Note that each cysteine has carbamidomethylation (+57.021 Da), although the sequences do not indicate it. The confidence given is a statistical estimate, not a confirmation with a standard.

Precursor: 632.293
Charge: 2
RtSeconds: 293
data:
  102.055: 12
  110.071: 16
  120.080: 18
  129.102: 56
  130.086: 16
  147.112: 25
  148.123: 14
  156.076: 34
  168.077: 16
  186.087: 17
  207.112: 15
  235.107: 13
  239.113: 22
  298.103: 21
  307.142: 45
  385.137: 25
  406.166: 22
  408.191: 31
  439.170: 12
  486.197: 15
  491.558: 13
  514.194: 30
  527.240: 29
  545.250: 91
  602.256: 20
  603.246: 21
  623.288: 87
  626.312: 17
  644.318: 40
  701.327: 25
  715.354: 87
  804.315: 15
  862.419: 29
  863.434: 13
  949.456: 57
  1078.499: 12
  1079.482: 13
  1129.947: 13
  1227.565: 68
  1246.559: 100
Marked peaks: 545.250 y4 | 715.354 y6 | 623.288 prec-H2O++ | 949.456 y8 | 129.102 y1-H2O | 307.142 y2 | 644.318 y5 | 408.191 y3 | 527.240 y4-H2O | 862.419 y7 | 385.137 b4-NH3 | 147.112 y1 | 701.327 b7-H2O | 239.113 int. HT | 298.103 b3-NH3 | 603.246 b6-NH3 | 602.256 b6-H2O | 120.080 F immonium | 626.312 y5-H2O | 186.087 b2 | 110.071 H immonium | 130.086 y1-NH3 | 168.077 b2-H2O | 207.112 int. SF-CO | 235.107 int. SF | 102.055 E immonium | 1078.499 y9
Match: QGESFAVHTCK [0.99]
Modifications: only the fixed ones | Chemical formula: C53H82N16O18S | Explained intensity: 71% | Bonds covered: 9 of 10 | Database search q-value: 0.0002 | Observed mass: 1262.571 Da | Stretches of unproven order: Q1-G2

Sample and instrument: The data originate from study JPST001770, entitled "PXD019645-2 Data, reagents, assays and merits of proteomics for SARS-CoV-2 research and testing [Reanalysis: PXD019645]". The sample was digested using trypsin. Acquisition was done on Orbitrap Fusion Lumos.